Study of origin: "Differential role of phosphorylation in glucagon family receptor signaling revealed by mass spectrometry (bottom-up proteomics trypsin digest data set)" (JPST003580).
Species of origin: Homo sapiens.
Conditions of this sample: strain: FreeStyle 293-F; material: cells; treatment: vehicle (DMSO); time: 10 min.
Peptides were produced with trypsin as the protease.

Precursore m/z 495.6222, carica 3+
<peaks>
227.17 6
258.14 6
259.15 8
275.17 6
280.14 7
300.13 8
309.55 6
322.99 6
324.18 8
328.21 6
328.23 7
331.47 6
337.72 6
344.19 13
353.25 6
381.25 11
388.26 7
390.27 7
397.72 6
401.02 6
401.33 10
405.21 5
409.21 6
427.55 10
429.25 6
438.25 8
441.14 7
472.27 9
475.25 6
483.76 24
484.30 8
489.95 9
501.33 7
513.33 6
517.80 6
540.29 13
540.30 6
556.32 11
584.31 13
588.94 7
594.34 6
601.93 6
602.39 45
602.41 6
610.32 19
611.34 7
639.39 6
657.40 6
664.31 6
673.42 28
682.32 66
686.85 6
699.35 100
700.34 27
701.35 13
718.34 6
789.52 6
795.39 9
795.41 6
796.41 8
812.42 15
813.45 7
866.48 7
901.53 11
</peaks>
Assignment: [Carbamidomethyl]-QRLEDLATLIQK
Chance of being right: 0.65
Competing matches: something else, 0.35
Marked peaks:
275.17: y2
388.26: y3
501.33: y4
602.39: y5
673.42: y6
901.53: y8
584.31: b4
699.35: b5
812.42: b6
258.14: y2-NH3
328.21: y6-H2O++
324.18: b2-H2O
438.25: b3-NH3
682.32: b5-NH3
483.76: b8-H2O++
540.29: b9-H2O++
556.32: a4
227.17: internal LI